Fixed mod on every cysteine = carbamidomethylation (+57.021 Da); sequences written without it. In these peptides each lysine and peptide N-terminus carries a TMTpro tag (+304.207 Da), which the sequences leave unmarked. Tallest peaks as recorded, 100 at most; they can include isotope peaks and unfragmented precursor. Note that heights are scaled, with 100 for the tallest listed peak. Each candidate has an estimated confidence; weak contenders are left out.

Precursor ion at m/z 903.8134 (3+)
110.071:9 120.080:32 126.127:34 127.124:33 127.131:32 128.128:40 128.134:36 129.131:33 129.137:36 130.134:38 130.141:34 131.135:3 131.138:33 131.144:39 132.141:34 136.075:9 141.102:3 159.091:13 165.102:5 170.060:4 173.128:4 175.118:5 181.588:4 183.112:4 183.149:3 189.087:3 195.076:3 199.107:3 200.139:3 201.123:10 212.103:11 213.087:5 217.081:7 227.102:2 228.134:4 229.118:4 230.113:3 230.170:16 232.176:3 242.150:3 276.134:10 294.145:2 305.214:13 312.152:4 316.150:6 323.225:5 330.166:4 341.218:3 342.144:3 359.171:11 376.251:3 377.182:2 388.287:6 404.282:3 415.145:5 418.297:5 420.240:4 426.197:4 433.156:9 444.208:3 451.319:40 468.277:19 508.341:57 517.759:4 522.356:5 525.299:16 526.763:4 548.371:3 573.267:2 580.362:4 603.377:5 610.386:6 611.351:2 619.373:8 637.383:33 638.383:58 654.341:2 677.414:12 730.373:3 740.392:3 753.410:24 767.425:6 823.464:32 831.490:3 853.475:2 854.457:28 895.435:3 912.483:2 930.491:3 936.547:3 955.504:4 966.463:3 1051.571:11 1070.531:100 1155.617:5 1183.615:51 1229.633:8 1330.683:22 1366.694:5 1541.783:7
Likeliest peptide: YGIN[+0.9840]TTDIFQTVDLWEGK
Certainty: very high
Lower-ranked matches: none found
Modified residues: deamidation on N4
Formula: C112[13C]14H191N23[15N]4O38
Bonds covered: 15 of 17
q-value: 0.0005
Source protein: Transgelin-2 (Tagln2, Q9WVA4)
Residues the ladder does not order: Q10-V12
Annotation:
120.08,immonium F
126.13,reporter ion
127.12,reporter ion
127.13,reporter ion
128.13,reporter ion
128.13,reporter ion
129.13,reporter ion
129.14,reporter ion
130.13,reporter ion
130.14,reporter ion
131.14,reporter ion
131.14,reporter ion
131.14,reporter ion
132.14,reporter ion
136.08,immonium Y
159.09,immonium W
173.13,int(TV-CO)
183.11,int(TV-H2O)
189.09,int(N[+0.9840]T-CO)
201.12,int(TV)
212.10,int(QT-H2O)
217.08,int(N[+0.9840]T)
229.12,int(IN[+0.9840])
230.11,int(QT)
276.13,int(FQ)
305.21,cleaved tag
316.15,int(TVD)
330.17,int(IN[+0.9840]T)
359.17,int(FQT-H2O)
377.18,int(FQT)
433.16,int(N[+0.9840]TTD)
444.21,int(QTVD)
451.32,y1
468.28,b1
508.34,y2
525.30,b2
610.39,a3
619.37,y3-H2O
637.38,y3
638.38,b3
753.41,b4
823.46,y4
854.46,b5
936.55,y5
955.50,b6
1051.57,y6
1070.53,b7
1155.62,a8
1183.62,b8
1330.68,b9
1541.78,b11-H2O

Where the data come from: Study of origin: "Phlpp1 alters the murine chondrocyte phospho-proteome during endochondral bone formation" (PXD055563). Origin (species): Mus musculus. Recorded for this sample: material: chondrocytes; extract: total protein (unenriched); fraction: 05. Peptides were produced with trypsin as the protease. Run on Orbitrap Fusion Lumos.